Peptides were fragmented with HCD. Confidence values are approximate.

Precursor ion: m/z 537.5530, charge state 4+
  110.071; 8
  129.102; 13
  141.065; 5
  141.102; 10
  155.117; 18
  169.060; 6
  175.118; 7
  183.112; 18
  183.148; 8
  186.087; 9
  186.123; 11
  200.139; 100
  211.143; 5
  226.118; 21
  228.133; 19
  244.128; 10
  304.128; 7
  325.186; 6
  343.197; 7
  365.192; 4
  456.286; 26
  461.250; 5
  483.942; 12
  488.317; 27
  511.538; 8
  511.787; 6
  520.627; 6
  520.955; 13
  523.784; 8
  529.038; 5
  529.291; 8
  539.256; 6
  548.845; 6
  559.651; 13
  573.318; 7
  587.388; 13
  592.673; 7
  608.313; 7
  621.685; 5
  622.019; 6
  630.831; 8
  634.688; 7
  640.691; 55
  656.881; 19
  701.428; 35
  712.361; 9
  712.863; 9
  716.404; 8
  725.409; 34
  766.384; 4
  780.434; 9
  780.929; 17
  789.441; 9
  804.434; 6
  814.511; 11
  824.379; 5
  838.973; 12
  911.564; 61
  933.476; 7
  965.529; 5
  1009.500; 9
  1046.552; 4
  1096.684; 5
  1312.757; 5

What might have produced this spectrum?
NIGSVVQHSEGKPLNVTVIR
Posterior probability: 0.99

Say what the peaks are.
- imm(H), 110.071
- y1, 175.118
- int. PL-CO, 183.148
- int. GK, 186.123
- a2, 200.139
- int. PL, 211.143
- int. GSV-H2O, 226.118
- b2, 228.133
- int. GSV, 244.128
- int. PLN, 325.186
- int. GSVV, 343.197
- int. VQH, 365.192
- y8^2+, 456.286
- y13^3+, 483.942
- y4, 488.317
- y10^2+, 548.845
- y15^3+, 559.651
- y5, 587.388
- y16^3+, 592.673
- y17^3+, 621.685
- y17^3+ iso1, 622.019
- y18^3+, 640.691
- y12^2+, 656.881
- y6, 701.428
- y13-H2O^2+, 716.404
- y13^2+, 725.409
- y14-H2O^2+, 780.434
- y14-NH3^2+, 780.929
- y14^2+, 789.441
- y7, 814.511
- y15^2+, 838.973
- y8, 911.564
- y10, 1096.684
- y12, 1312.757